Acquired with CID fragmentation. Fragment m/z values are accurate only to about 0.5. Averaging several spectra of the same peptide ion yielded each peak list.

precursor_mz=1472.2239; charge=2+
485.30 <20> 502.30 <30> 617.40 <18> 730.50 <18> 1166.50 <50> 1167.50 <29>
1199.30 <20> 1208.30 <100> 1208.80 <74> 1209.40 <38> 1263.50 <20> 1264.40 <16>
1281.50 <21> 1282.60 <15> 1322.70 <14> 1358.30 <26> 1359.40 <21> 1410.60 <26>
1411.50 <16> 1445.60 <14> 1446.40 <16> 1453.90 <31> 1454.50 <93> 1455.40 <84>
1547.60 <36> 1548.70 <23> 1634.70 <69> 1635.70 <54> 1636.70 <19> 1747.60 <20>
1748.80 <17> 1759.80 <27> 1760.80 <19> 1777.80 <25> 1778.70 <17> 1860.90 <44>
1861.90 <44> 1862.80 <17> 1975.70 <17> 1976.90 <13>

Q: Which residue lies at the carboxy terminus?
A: Lysine, written K.

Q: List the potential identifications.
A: EVATQPLTQDLLSHEDC(cam)YILDQGGLK - 0.99

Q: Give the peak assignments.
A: 485.30 y5-NH3 | 502.30 y5 | 617.40 y6 | 730.50 y7 | 1166.50 y10 | 1167.50 y10 M+1 | 1208.30 y21²⁺ | 1263.50 y11-H2O | 1264.40 y11-H2O M+1 | 1281.50 y11 | 1282.60 y11 M+1 | 1322.70 y23²⁺ | 1358.30 y24²⁺ | 1410.60 y12 | 1411.50 y12 M+1 | 1547.60 y13 | 1548.70 y13 M+1 | 1634.70 y14 | 1635.70 y14 M+1 | 1747.60 y15 | 1759.80 b16-H2O | 1777.80 b16 | 1778.70 b16 M+1 | 1860.90 y16 | 1861.90 y16 M+1 | 1975.70 y17

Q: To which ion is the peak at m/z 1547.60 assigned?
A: Ion: y13. m/z: 1547.60. Corresponds to the last 13 residues (HEDCYILDQGGLK), charge 1+.

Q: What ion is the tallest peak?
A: m/z: 1208.30 | Ion: y21²⁺ | Description: the last 21 residues (PLTQDLLSHEDCYILDQGGLK), charge 2+

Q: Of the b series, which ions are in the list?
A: b16.

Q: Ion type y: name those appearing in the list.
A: y5, y6, y7, y10, y11, y12, y13, y14, y15, y16, y17, y21, y23 and y24.